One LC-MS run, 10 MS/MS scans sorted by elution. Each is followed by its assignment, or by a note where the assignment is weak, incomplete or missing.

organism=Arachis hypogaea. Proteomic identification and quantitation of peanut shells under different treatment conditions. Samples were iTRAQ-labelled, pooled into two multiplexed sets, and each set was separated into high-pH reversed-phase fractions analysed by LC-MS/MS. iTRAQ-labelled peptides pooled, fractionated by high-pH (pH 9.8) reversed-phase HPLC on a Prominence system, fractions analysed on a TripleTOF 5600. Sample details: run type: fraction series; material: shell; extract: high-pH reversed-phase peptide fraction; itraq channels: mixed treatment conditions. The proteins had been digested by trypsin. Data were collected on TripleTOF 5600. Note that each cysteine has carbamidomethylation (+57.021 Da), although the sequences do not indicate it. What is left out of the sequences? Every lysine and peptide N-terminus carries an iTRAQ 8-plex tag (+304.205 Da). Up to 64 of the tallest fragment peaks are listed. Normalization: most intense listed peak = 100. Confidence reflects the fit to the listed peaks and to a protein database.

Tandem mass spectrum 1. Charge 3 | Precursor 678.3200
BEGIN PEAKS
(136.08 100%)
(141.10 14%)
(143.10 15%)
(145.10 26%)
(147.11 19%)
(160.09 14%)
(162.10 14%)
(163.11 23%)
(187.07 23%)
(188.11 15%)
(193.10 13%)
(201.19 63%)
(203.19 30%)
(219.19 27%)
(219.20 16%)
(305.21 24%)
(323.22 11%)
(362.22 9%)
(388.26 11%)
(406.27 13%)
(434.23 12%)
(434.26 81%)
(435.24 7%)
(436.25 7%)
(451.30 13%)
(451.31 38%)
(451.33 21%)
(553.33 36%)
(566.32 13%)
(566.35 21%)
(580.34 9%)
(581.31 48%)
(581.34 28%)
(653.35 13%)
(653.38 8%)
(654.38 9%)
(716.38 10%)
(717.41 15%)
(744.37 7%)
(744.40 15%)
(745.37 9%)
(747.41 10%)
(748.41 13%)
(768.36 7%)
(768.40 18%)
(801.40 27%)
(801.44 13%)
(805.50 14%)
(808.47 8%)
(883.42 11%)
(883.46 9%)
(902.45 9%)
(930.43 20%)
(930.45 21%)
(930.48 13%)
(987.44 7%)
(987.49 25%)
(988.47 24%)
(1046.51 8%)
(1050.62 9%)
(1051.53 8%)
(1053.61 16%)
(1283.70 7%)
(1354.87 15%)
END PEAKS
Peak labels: 451.31 y1 +K, 566.35 y2 +D, 653.38 y3 +S, 768.40 y4 +D, 883.42 y5 +D, 1046.51 y6 +Y, 434.26 b1 +E, 581.31 b2 +F, 744.40 b3 +Y, 801.40 b4 +G, 930.45 b5 +E, 987.49 b6 +G, 406.27 a1, 553.33 a2, 716.38 a3, 136.08 imm. Y
Peptide: EFYGEGYDDSDK, probability 99%

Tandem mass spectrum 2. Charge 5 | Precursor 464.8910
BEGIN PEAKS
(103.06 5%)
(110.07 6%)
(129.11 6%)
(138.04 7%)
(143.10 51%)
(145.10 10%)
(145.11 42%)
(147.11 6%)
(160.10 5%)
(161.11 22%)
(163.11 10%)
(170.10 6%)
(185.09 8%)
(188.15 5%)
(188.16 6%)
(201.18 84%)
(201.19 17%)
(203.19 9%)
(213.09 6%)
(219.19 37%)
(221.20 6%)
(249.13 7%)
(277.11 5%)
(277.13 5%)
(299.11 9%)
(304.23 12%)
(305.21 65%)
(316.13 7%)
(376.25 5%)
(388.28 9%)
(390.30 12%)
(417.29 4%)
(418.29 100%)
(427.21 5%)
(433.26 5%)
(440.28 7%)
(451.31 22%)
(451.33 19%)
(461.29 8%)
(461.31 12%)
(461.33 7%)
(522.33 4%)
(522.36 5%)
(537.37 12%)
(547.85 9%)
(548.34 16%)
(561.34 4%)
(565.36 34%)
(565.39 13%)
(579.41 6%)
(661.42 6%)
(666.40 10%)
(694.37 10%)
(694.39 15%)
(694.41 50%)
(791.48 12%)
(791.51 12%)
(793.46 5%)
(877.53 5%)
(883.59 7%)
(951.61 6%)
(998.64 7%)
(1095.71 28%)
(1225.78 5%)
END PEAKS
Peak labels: 998.64 y3 +DKK, 1095.71 y4 +P, 418.29 b1 +L, 565.36 b2 +F, 694.41 b3 +E, 793.46 b4 +V, 1225.78 b5 +K, 390.30 a1, 537.37 a2, 666.40 a3, 461.29 parent-H2O^5+, 661.42 int EVK, 305.21 cleaved tag
Peptide: LFEVKPDKK, probability 98%

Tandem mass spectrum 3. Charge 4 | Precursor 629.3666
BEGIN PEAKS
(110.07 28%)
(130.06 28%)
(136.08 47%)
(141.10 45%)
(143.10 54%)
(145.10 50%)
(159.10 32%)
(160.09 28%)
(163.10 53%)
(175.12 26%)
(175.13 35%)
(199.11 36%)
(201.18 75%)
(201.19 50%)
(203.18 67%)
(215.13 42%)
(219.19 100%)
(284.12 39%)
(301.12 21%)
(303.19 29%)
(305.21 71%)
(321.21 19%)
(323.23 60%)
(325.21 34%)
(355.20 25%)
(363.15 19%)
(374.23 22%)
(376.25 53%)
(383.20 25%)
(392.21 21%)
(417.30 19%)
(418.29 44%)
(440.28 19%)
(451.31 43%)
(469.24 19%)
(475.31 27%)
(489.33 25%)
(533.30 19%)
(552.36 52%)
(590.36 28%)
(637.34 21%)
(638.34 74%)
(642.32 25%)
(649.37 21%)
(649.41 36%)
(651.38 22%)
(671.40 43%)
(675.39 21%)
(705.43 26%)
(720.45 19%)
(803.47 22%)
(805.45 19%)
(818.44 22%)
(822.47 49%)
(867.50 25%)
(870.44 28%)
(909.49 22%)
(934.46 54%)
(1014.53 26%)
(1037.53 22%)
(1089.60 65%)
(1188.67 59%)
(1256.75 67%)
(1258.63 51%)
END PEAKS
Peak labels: 451.31 y1 +K, 552.36 y2 +T, 649.41 y3 +P, 325.21 y3^2+, 720.45 y4 +A, 803.47 y10^2+, 376.25 b1 +A, 638.34 b3 +FD, 822.47 b5 +LA, 909.49 b6 +S, 671.40 b7^2+ +K, 305.21 cleaved tag
Peptide: AFDLASKPEGVAAPTK, probability 99%

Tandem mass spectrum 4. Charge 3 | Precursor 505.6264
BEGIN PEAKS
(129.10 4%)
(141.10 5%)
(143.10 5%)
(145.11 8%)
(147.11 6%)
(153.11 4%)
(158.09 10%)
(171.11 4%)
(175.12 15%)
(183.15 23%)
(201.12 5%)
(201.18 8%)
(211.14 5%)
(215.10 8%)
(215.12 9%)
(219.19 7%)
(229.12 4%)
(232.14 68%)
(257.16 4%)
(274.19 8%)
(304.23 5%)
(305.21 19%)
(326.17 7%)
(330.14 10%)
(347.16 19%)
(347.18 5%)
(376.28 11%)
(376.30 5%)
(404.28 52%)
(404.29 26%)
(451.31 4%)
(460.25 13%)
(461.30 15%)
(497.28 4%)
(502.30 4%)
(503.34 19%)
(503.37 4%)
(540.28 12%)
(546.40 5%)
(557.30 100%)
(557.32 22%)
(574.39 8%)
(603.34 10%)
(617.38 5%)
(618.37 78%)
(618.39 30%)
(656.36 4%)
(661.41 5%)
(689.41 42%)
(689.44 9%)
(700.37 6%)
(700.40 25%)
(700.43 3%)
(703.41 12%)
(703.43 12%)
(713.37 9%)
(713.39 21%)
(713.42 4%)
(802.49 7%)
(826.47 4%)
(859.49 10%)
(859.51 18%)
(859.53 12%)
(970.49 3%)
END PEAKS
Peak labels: 175.12 y1 +R, 232.14 y2 +G, 347.16 y3 +D, 460.25 y4 +I, 557.30 y5 +P, 656.36 y6 +V, 713.39 y7 +G, 826.47 y8 +L, 404.28 b1 +V, 503.34 b2 +V, 618.37 b3 +D, 689.41 b4 +A, 802.49 b5 +L, 859.53 b6 +G, 158.09 y1-NH3, 215.12 y2-NH3, 330.14 y3-NH3, 540.28 y5-NH3, 376.28 a1, 661.41 a4, 183.15 int PI-CO, 211.14 int PI, 215.10 int VD, 326.17 int PID, 305.21 cleaved tag
Peptide: VVDALGVPIDGR, probability 99%

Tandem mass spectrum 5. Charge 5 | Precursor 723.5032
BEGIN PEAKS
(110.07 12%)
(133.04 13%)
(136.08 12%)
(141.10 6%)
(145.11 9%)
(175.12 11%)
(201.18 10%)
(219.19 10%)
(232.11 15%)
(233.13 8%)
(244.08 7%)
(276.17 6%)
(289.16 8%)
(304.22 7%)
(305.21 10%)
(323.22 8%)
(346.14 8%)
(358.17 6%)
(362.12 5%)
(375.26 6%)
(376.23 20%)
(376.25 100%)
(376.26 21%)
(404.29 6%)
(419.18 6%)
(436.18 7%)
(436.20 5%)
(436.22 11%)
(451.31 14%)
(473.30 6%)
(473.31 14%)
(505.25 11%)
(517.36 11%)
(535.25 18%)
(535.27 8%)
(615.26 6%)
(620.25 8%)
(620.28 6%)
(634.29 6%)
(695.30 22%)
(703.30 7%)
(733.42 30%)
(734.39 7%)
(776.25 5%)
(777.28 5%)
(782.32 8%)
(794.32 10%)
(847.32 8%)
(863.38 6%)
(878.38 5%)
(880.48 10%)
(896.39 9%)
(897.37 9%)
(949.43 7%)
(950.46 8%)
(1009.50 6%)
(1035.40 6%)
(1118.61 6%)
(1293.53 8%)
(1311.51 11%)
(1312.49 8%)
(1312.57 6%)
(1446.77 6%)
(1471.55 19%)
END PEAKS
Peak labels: 175.12 y1 +R, 276.17 y2 +T, 436.20 y3 +C, 535.27 y4 +V, 695.30 y5 +C, 782.32 y6 +S, 1311.51 y11, 1471.55 y12 +C, 376.25 b1 +A, 473.30 b2 +P, 733.42 b4 +PY, 880.48 b5 +F, 1293.53 y11-H2O, 505.25 int PPYF, 634.29 int PPYFE, 794.32 int PPYFEC, 110.07 imm. H, 133.04 imm. C(cam), 136.08 imm. Y, 305.21 cleaved tag
Peptide: APPYFECVCVDTFDHCPASCNSCVCTR, probability 90%

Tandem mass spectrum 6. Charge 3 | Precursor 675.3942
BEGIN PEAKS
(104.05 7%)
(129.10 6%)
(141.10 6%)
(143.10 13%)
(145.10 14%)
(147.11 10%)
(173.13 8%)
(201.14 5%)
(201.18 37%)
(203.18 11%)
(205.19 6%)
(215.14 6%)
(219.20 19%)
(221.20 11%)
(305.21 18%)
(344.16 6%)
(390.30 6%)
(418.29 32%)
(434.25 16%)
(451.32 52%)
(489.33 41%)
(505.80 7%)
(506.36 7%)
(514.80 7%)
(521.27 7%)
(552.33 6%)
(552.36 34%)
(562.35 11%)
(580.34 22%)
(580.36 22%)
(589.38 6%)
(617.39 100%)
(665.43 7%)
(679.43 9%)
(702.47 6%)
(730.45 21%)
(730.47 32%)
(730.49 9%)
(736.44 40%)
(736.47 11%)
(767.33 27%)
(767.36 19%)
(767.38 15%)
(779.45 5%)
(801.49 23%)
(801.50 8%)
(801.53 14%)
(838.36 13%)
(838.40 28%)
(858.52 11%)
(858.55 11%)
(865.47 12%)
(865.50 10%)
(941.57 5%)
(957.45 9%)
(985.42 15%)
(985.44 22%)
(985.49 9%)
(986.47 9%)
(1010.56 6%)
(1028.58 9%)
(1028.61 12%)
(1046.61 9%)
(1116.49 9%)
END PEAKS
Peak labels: 451.32 y1 +K, 580.36 y2 +E, 679.43 y3 +V, 865.50 y5 +EG, 418.29 b1 +L, 489.33 b2 +A, 617.39 b3 +Q, 730.47 b4 +L, 801.50 b5 +A, 858.55 b6 +G, 1046.61 b8 +TS, 562.35 y2-H2O, 941.57 b7-H2O, 1028.61 b8-H2O, 390.30 a1, 305.21 cleaved tag
Peptide: LAQLAGTSIEGVEK, probability 99%

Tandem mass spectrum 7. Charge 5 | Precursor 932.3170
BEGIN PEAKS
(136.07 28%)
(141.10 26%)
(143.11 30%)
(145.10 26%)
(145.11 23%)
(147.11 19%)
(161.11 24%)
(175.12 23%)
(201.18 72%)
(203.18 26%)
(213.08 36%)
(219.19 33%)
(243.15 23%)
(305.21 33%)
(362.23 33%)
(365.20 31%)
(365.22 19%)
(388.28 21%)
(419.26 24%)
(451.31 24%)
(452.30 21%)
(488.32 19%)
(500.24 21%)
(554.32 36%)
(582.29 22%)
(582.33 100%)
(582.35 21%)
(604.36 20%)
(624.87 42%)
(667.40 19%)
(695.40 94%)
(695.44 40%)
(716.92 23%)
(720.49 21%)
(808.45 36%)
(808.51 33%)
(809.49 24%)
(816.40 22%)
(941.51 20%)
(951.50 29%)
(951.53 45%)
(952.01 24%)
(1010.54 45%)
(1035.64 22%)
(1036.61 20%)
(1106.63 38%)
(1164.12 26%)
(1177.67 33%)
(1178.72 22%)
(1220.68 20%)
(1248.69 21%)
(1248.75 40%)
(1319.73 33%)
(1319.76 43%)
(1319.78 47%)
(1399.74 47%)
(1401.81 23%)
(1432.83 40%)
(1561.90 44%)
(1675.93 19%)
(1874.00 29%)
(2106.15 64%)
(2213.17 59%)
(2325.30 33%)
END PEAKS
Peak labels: 451.31 y1 +K, 720.49 y3 +IR, 1106.63 y7, 1177.67 y8 +A, 624.87 y9^2+ +A, 1319.76 y10 +A, 1432.83 y11 +I, 716.92 y11^2+, 1561.90 y12 +E, 2106.15 y18, 362.23 b1 +G, 419.26 b2 +G, 582.33 b3 +Y, 695.40 b4 +I, 1010.54 b7 +ISD, 951.50 b13^2+, 2213.17 b16 +PDV, 1874.00 y15-NH3, 554.32 a3, 213.08 int PD, 136.07 imm. Y, 305.21 cleaved tag
Peptide: GGYIISDNSSGNKPDVILIGTGSELEIAAAAGEEIRK, probability 45%; GGYIISDNSSGNKPDVILIGTGSELEIAAAAGEELRK, probability 45%
The I/L forms fit the peaks equally well.

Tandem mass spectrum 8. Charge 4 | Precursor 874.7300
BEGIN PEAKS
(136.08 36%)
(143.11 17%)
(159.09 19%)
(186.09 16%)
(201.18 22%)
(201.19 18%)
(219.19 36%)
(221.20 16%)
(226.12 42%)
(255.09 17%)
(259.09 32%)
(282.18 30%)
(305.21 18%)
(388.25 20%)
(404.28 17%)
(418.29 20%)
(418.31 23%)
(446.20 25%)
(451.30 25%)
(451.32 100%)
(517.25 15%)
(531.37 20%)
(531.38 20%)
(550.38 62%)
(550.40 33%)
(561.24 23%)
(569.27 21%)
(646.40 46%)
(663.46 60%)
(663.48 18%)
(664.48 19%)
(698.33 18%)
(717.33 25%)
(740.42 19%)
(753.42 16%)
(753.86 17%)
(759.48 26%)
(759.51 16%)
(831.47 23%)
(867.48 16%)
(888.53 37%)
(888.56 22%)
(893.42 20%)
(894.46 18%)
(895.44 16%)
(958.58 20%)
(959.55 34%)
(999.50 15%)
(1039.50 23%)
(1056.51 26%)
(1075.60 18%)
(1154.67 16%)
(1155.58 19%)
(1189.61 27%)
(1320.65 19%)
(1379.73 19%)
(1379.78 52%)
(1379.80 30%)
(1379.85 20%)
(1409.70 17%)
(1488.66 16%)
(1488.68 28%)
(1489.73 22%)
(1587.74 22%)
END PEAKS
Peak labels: 451.32 y1 +K, 550.38 y2 +V, 663.46 y3 +I, 1154.67 y8, 1379.78 y10 +PQ, 531.38 b2 +LI, 646.40 b3 +D, 759.51 b4 +L, 888.53 b5 +E, 959.55 b6 +A, 1189.61 b8 +DD, 1488.68 b11-H2O, 1587.74 b12-H2O, 446.20 int PQYG, 136.08 imm. Y, 305.21 cleaved tag
Peptide: LIDLEADDDDSVVVTLVPQYGDGVIVK, probability 90%

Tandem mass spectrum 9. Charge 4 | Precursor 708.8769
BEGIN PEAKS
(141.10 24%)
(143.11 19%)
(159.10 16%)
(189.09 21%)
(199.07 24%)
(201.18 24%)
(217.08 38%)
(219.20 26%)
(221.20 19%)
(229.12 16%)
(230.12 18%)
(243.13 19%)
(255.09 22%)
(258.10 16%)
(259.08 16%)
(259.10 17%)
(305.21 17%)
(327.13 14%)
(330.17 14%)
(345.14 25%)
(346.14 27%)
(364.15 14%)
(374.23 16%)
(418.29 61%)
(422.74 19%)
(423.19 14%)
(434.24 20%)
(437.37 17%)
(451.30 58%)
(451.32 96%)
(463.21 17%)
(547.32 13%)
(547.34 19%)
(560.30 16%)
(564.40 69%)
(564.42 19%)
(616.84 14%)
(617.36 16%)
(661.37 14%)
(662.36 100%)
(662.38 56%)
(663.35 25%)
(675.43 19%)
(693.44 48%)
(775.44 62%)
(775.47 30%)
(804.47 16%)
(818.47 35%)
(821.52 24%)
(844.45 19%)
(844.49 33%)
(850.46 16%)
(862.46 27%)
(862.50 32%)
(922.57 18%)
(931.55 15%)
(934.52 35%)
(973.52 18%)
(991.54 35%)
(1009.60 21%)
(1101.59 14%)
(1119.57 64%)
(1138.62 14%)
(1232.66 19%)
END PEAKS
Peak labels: 451.32 y1 +K, 564.40 y2 +L, 693.44 y3 +E, 821.52 y4 +Q, 1009.60 y6 +ST, 1138.62 y7 +E, 418.29 b1 +I, 547.34 b2 +E, 662.36 b3 +D, 775.44 b4 +I, 991.54 b6 +SE, 1119.57 b7 +Q, 1232.66 b8 +L, 675.43 y3-H2O, 804.47 y4-NH3, 973.52 b6-H2O, 1101.59 b7-H2O, 189.09 int ST, 199.07 int SE-H2O, 217.08 int SE, 229.12 int DI, 330.17 int ISE, 345.14 int SEQ, 463.21 int ESFV, 305.21 cleaved tag
Peptide: IEDISEQLESFVESTQELK, probability 99%

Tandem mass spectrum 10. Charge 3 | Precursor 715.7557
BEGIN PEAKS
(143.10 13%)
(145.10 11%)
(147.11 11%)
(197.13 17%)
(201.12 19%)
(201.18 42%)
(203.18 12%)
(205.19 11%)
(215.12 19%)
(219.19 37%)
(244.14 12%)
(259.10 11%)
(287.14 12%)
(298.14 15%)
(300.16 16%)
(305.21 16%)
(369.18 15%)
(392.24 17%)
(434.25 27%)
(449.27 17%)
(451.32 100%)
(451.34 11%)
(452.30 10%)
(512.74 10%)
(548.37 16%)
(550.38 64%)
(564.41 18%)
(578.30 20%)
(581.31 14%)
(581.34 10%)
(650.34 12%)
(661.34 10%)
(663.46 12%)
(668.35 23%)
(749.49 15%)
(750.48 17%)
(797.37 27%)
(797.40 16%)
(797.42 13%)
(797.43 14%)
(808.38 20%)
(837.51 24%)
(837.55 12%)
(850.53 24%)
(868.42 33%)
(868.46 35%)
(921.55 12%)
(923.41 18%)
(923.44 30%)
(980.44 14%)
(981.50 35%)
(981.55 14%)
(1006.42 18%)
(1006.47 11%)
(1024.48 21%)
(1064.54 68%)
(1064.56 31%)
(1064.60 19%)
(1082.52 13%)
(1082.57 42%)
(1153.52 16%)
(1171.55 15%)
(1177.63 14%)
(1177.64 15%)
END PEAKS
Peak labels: 451.32 y1 +K, 550.38 y2 +V, 663.46 y3 +L, 837.55 y5 +SS, 434.25 b1 +E, 581.31 b2 +F, 668.35 b3 +S, 797.40 b4 +E, 868.42 b5 +A, 981.50 b6 +L, 1082.57 b7 +T, 650.34 b3-H2O, 1064.56 b7-H2O, 1177.64 b8-H2O, 305.21 cleaved tag
Peptide: EFSEALTLLSSLVK, probability 99%